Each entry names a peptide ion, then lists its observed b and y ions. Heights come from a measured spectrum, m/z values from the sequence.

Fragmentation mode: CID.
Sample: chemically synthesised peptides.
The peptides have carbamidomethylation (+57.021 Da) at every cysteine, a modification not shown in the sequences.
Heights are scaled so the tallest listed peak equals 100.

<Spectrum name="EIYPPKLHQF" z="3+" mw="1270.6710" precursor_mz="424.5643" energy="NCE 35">
<productMz>166.086 216.106 243.134 272.648 294.145 336.695 364.703 385.221 406.197 431.204 433.748 489.774 503.250 515.279 544.288 553.803 600.303 672.383 728.398 769.436</productMz>
<relInt>9 1 1 1 1 1 1 4 7 1 100 1 1 8 1 12 1 1 1 1</relInt>
<assignment>"y1" "y3^2" "b2" "y4^2" "y2" "y5^2" "b6^2" "y6^2" "b3" "y3" "y7^2" "b8^2" "b4" "y8^2" "y4" "b9^2" "b5" "y5" "b6" "y6"</assignment>
</Spectrum>

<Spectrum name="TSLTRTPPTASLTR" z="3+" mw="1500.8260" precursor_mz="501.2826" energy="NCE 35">
<productMz>175.119 189.087 195.129 238.645 274.164 276.167 280.164 302.171 324.687 330.687 373.214 379.214 389.251 403.219 421.740 472.264 476.283 478.264 513.783 547.320 550.315 557.299 559.320 600.838 613.841 648.367 657.380 660.367 664.364 700.896 745.420 757.420 842.473 854.473 943.521 955.521 1026.558 1113.590</productMz>
<relInt>1 16 1 1 1 4 2 2 1 7 3 10 5 3 56 8 18 8 7 11 6 3 6 24 2 100 90 32 1 7 12 1 4 1 1 1 1 1</relInt>
<assignment>"y1" "b2" "y3^2" "y4^2" "y5^2" "y2" "b5^2" "b3" "y6^2" "b6^2" "y7^2" "b7^2" "y3" "b4" "y8^2" "y9^2" "y4" "b9^2" "b10^2" "y5" "y10^2" "b11^2" "b5" "y11^2" "b12^2" "y6" "y12^2" "b6" "b13^2" "y13^2" "y7" "b7" "y8" "b8" "y9" "b9" "b10" "b11"</assignment>
</Spectrum>

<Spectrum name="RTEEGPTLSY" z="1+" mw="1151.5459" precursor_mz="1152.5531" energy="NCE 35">
<productMz>382.197 387.199 483.245 516.241 573.263 580.298 637.319 670.315 771.363 884.447 971.479 996.452</productMz>
<relInt>1 26 1 100 13 5 4 4 6 15 51 3</relInt>
<assignment>"y3" "b3" "y4" "b4" "b5" "y5" "y6" "b6" "b7" "b8" "b9" "y9"</assignment>
</Spectrum>

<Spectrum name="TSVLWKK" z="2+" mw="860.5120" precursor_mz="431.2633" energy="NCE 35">
<productMz>147.113 189.087 275.208 288.155 337.223 358.211 380.739 401.239 461.287 574.371 587.319 673.440 715.414 760.472</productMz>
<relInt>9 24 6 21 28 1 23 11 45 85 11 100 3 11</relInt>
<assignment>"y1" "b2" "y2" "b3" "y5^2" "b6^2" "y6^2" "b4" "y3" "y4" "b5" "y5" "b6" "y6"</assignment>
</Spectrum>

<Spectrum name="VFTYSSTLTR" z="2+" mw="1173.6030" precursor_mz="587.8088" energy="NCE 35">
<productMz>175.119 247.144 276.167 332.685 348.192 389.251 464.740 490.298 511.255 538.275 577.330 598.287 664.362 685.319 786.367 827.426 899.451 928.473 1000.499 1075.542</productMz>
<relInt>1 25 8 1 14 7 8 8 7 5 14 2 33 2 1 28 3 100 2 2</relInt>
<assignment>"y1" "b2" "y2" "y6^2" "b3" "y3" "y8^2" "y4" "b4" "y9^2" "y5" "b5" "y6" "b6" "b7" "y7" "b8" "y8" "b9" "y9"</assignment>
</Spectrum>

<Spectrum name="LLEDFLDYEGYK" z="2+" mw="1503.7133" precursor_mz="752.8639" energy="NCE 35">
<productMz>227.175 356.218 367.198 471.245 496.240 575.259 618.313 639.780 659.304 696.322 731.397 774.330 846.424 887.415 1009.488 1034.483 1138.530 1149.510 1195.552 1278.552 1358.615 1391.637</productMz>
<relInt>10 9 19 19 16 1 43 22 39 19 50 100 17 90 7 34 15 54 3 95 9 2</relInt>
<assignment>"b2" "b3" "y3" "b4" "y4" "y9^2" "b5" "y10^2" "y5" "y11^2" "b6" "y6" "b7" "y7" "b8" "y8" "b9" "y9" "b10" "y10" "b11" "y11"</assignment>
</Spectrum>

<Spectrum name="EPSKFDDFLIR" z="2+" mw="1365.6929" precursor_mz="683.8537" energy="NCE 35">
<productMz>227.103 288.203 295.153 314.135 332.195 352.666 401.287 410.180 442.230 463.243 483.714 527.290 540.256 548.355 589.298 596.798 663.382 704.325 778.409 819.352 925.478 966.420 1053.573 1079.504 1140.605 1192.589 1237.658</productMz>
<relInt>1 6 1 1 1 1 7 1 2 1 1 12 1 100 2 1 27 6 44 18 75 2 5 1 6 3 1</relInt>
<assignment>"b2" "y2" "b5^2" "b3" "y5^2" "b6^2" "y3" "b7^2" "b4" "y7^2" "b8^2" "y8^2" "b9^2" "y4" "b5" "b10^2" "y5" "b6" "y6" "b7" "y7" "b8" "y8" "b9" "y9" "b10" "y10"</assignment>
</Spectrum>

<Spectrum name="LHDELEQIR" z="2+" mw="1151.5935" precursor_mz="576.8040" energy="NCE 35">
<productMz>175.119 248.114 251.150 273.156 288.203 366.177 369.177 394.219 416.262 433.206 495.220 520.262 545.304 608.304 658.388 737.346 787.431 865.405 902.458 978.489 1039.517</productMz>
<relInt>6 1 37 1 4 10 2 1 9 2 11 68 41 8 12 9 17 4 100 8 1</relInt>
<assignment>"y1" "b4^2" "b2" "y4^2" "y2" "b3" "b6^2" "y6^2" "y3" "b7^2" "b4" "y8^2" "y4" "b5" "y5" "b6" "y6" "b7" "y7" "b8" "y8"</assignment>
</Spectrum>

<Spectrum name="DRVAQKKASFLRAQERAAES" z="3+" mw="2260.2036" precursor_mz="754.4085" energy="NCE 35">
<productMz>235.092 267.138 272.135 306.130 371.204 377.167 395.688 413.748 431.207 442.241 449.267 492.783 509.257 533.268 565.799 566.317 570.299 639.333 662.310 682.849 698.394 700.910 718.368 782.416 790.369 800.458 826.489 846.463 861.406 864.979 897.526 910.492 943.029 946.011 978.548 995.545 1014.066 1017.507 1073.596 1078.588 1130.591 1131.627 1244.711 1277.660 1400.812 1563.824</productMz>
<relInt>1 1 9 1 2 1 1 6 1 4 4 3 5 40 6 8 9 13 11 19 24 42 40 26 9 12 8 27 39 61 3 16 15 47 3 100 4 2 1 3 2 3 2 1 1 1</relInt>
<assignment>"y2" "y5^2" "b2" "y3" "b3" "y4" "y7^2" "b7^2" "y8^2" "b4" "b8^2" "b9^2" "y9^2" "y5" "y10^2" "b10^2" "b5" "y11^2" "y6" "y12^2" "b6" "b12^2" "y13^2" "y14^2" "y7" "b14^2" "b7" "y15^2" "y8" "b15^2" "b8" "y16^2" "b16^2" "y17^2" "b17^2" "y18^2" "b18^2" "y9" "y19^2" "b19^2" "y10" "b10" "b11" "y11" "b12" "y14"</assignment>
</Spectrum>

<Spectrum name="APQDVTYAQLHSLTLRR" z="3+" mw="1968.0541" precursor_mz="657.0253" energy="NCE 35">
<productMz>273.180 297.156 329.722 331.220 373.238 412.183 441.767 444.304 498.309 511.251 545.352 562.338 597.857 612.299 612.804 658.436 679.389 729.912 745.468 763.386 775.362 779.447 836.960 846.399 882.527 900.989 949.516 974.458 995.611 1087.542 1224.601 1311.633</productMz>
<relInt>1 1 1 1 1 8 2 1 2 9 1 5 19 3 3 1 14 94 1 1 1 45 100 1 1 95 4 1 1 1 1 1</relInt>
<assignment>"y4^2" "b3" "y5^2" "y2" "y6^2" "b4" "y7^2" "y3" "y8^2" "b5" "y4" "y9^2" "y10^2" "b6" "b11^2" "y5" "y11^2" "y12^2" "y6" "b14^2" "b7" "y13^2" "y14^2" "b8" "y7" "y15^2" "y16^2" "b9" "y8" "b10" "b11" "b12"</assignment>
</Spectrum>

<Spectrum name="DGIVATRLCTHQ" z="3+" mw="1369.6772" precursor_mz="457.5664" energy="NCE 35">
<productMz>147.076 173.056 193.095 273.110 284.135 286.140 329.652 357.201 385.183 385.208 407.703 413.743 493.745 493.758 543.280 545.214 557.293 599.822 612.811 628.332 658.298 713.394 814.399 826.478 915.447</productMz>
<relInt>1 1 1 1 1 12 1 2 7 7 2 1 37 37 100 2 1 2 2 1 1 1 1 1 1</relInt>
<assignment>"y1" "b2" "y3^2" "y4^2" "y2" "b3" "y5^2" "b7^2" "y3" "b4" "y6^2" "b8^2" "y8^2" "b9^2" "y9^2" "y4" "b6" "y10^2" "b11^2" "y11^2" "y5" "b7" "y6" "b8" "y7"</assignment>
</Spectrum>

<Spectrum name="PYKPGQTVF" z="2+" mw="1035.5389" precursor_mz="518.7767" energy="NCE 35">
<productMz>166.086 243.639 261.123 265.155 272.150 336.179 366.202 386.703 388.719 389.218 436.237 470.250 486.271 494.261 543.293 551.282 648.335 671.351 772.399 776.430 871.467 939.493</productMz>
<relInt>5 1 29 5 1 3 5 7 1 37 100 1 3 1 4 1 72 19 12 42 13 15</relInt>
<assignment>"y1" "b4^2" "b2" "y2" "b5^2" "b6^2" "y3" "b7^2" "y7^2" "b3" "b8^2" "y8^2" "b4" "y4" "b5" "y5" "y6" "b6" "b7" "y7" "b8" "y8"</assignment>
</Spectrum>

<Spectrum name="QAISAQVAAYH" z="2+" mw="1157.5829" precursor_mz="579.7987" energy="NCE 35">
<productMz>156.077 200.103 280.645 313.187 319.140 344.674 380.193 390.177 400.219 423.709 461.214 471.256 480.251 515.769 560.283 599.315 688.341 698.383 759.378 769.420 840.457 846.410 959.495 1003.521 1030.532</productMz>
<relInt>1 10 1 27 24 4 1 79 5 12 97 8 25 1 50 4 71 7 40 17 5 100 42 5 2</relInt>
<assignment>"y1" "b2" "y5^2" "b3" "y2" "y6^2" "y7^2" "y3" "b4" "y8^2" "y4" "b5" "y9^2" "y10^2" "y5" "b6" "y6" "b7" "y7" "b8" "b9" "y8" "y9" "b10" "y10"</assignment>
</Spectrum>